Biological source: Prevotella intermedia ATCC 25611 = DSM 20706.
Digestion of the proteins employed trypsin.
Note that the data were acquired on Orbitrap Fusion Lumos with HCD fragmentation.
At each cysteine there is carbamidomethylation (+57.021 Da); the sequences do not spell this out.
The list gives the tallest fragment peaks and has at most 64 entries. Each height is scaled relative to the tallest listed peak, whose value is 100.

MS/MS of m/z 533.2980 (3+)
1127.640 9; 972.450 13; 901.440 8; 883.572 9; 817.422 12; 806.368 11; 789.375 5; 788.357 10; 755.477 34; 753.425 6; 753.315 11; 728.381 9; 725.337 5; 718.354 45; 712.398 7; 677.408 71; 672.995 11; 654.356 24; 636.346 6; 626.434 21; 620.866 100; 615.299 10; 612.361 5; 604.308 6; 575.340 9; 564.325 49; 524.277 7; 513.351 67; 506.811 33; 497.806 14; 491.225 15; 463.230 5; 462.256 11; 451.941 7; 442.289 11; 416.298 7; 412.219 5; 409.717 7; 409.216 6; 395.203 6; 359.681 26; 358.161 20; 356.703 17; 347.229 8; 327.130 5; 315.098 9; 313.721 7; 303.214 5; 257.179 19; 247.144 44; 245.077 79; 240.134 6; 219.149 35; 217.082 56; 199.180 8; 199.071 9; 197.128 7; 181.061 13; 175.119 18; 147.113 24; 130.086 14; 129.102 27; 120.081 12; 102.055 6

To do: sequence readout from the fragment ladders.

The precursor at m/z 533.2980, charge 3+, has a neutral mass of 1596.872 Da.

The y-ion series, read from the C-terminus, with a start of 19.018 (water plus a proton):
y1 175.119: +156.101 = R
y2 303.214: +128.095 = K
y3 416.298: +113.084 = L/I
y4 513.351: +97.053 = P
y5 626.434: +113.083 = L/I
y6 755.477: +129.043 = E
y7 883.572: +128.095 = K
y9 1127.640: +244.068 = a gap that may be D + E (this step gives no order)
Gap from the last y ion to MH+: 470.24 = an unassigned stretch

Series: b; read from: N-terminus; start: a proton (1.007):
b2 245.077: +244.070 = a gap that may be D + E, or M(+15.99) + P (this step gives no order)
b3 358.161: +113.084 = L/I
b(n) 972.450: +614.289 = an unassigned stretch

From b 358.161, y 1127.640 and the neutral mass: 113.09 = L/I

Combined: [gap 244.070]LL[gap 244.068]KELPLKR. These steps give only the mass of each gap. Leu and Ile weigh the same, so both are written L.

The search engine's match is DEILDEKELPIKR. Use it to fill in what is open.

244.070 = DE (calculated 244.070)
244.068 = DE (calculated 244.070)
The whole peptide comes to 1596.872 Da, against 1596.872 measured.

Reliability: 99%
Peak identities: 102.055 [imm. E]; 175.119 [y(1)]; 217.082 [a(2)]; 245.077 [b(2)]; 257.179 [y(4)(2+)]; 303.214 [y(2)]; 313.721 [y(5)(2+)]; 358.161 [b(3)]; 416.298 [y(3)]; 442.289 [y(7)(2+)]; 451.941 [y(11)(3+)]; 497.806 [y(8)-18(2+)]; 506.811 [y(8)(2+)]; 513.351 [y(4)]; 564.325 [y(9)(2+)]; 620.866 [y(10)(2+)]; 626.434 [y(5)]; 677.408 [y(11)(2+)]; 755.477 [y(6)]; 883.572 [y(7)]; 972.450 [b(8)]; 1127.640 [y(9)]